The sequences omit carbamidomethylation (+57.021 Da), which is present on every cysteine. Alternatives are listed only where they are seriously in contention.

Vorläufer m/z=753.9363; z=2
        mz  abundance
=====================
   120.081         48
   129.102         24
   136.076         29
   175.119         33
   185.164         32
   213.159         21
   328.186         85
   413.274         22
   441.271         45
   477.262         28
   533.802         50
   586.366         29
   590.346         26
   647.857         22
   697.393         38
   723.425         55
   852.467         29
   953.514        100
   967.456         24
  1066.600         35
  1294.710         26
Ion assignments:
  175.119 y1
  586.366 y6
  723.425 y7
  852.467 y8
  953.514 y9
  477.262 y9 2+
  1066.600 y10
  533.802 y10 2+
  590.346 y11 2+
  1294.710 y12
  647.857 y12 2+
  697.393 y13 2+
  213.159 b2
  328.186 b3
  441.271 b4
  185.164 a2
  413.274 a4
Candidates:
#1 IVDLLTEHAAAVVR, probability 99%
Mass error: +1.0 ppm
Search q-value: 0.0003
Order not shown by the fragments: A9-V13

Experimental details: Recorded for this sample: material: biological traces on historical clothing; extract: SDS-PAGE single band, trypsin digest. Cleavage enzyme: trypsin. For these measurements the instrument was Orbitrap Astral.